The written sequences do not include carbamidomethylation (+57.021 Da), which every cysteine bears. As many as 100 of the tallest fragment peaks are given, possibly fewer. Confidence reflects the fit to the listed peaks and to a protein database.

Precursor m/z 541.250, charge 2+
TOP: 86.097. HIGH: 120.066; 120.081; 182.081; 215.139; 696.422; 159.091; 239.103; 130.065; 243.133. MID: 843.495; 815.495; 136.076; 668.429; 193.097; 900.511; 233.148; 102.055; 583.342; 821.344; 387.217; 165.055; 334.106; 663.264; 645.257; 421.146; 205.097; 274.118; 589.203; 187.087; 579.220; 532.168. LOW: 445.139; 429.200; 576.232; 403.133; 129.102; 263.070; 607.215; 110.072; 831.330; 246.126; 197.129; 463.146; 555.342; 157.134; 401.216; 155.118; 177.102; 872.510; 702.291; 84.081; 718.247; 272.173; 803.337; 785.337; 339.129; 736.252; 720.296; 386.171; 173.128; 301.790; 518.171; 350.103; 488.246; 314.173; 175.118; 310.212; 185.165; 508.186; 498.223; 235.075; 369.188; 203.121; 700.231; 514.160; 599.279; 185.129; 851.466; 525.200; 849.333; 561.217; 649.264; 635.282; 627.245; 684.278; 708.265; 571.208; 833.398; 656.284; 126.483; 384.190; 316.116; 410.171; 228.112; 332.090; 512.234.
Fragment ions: 120.066 y1 +T, 233.148 y2 +L, 243.133 b2 +IE, 314.173 b3 +A, 429.200 b4 +D, 576.232 b5 +M[Oxidation], 663.264 b6 +S, 849.333 b7 +W, 102.055 y1-H2O, 401.216 y3-H2O, 488.246 y4-H2O, 635.282 y5-H2O, 821.344 y7-H2O, 512.234 b5-CH4SO, 645.257 b6-H2O, 831.330 b7-H2O, 215.139 a2, 235.075 internal M[Oxidation]S, 246.126 internal SW-CO, 263.070 internal DM[Oxidation], 274.118 internal SW, 316.116 internal EAD, 332.090 internal DM[Oxidation]S-H2O, 334.106 internal ADM[Oxidation], 350.103 internal DM[Oxidation]S, 463.146 internal EADM[Oxidation], 86.097 imm L/I, 159.091 imm W
Best candidate: IEADM[Oxidation]SWLT (prob. 99%)
Modified residues: oxidation on M5 | Theoretical neutral mass: 1080.4798 Da | Share of listed intensity explained: 46%

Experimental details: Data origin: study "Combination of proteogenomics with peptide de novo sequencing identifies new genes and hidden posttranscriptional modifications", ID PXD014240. The sample was prepared from Sordaria macrospora. Sample details: strain: R19027 (wild type); genotype: wild type; genome: PRJNA391581; material: mycelium; time: 7 days; medium: BMM liquid medium; method: trypsin digestion, pH 8. Peptides were generated by digestion with trypsin.